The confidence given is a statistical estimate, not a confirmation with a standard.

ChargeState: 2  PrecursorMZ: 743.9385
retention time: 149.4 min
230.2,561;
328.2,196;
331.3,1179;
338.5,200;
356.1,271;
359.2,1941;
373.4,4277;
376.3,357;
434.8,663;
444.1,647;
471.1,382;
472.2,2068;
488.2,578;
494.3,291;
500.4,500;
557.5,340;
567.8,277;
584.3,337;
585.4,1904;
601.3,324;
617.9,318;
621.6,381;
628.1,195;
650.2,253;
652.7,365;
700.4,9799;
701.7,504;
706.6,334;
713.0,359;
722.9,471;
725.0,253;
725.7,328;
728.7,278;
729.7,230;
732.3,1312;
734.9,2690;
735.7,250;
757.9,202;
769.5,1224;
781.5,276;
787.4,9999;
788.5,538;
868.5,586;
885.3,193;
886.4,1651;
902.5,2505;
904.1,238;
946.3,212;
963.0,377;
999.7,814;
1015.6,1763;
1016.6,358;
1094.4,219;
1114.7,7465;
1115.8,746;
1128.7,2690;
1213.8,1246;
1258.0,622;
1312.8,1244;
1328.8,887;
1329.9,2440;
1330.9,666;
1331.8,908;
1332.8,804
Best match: [TMT6plex]-ELIDSVLDVVR
Confidence: firm
Next best: nothing close
Calculated mass: 1485.8605 Da
Precursor mass error: +1.3 ppm
Intensity explained: 75%
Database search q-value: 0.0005
Observed mass: 1485.862 Da
Specificity: one end was not made by the enzyme
Stretches of unproven order: D4-V6
Fragment matches: 331.3: a1; 359.2: b1; 373.4: y3; 472.2: b2; 488.2: y4; 557.5: a3; 585.4: b3; 700.4: b4 or y6; 734.9: parent-H2O(2+); 769.5: b5-H2O or y7-H2O; 787.4: y7 or b5; 868.5: b6-H2O; 886.4: b6; 902.5: y8; 999.7: b7; 1015.6: y9; 1016.6: y9 M+1; 1114.7: b8; 1115.8: b8 M+1; 1128.7: y10; 1213.8: b9; 1312.8: b10

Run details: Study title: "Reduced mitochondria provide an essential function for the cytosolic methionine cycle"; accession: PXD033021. Sample species: Paratrimastix pyriformis. Experimental condition: material: cells; tmt channels: differential centrifugation subcellular fractions (LOPIT). The protein sample was treated with trypsin for digestion. The fragmentation method was CID, and the measurements were made on Orbitrap Fusion. Fragment masses are of low resolution, good to about 0.5 m/z.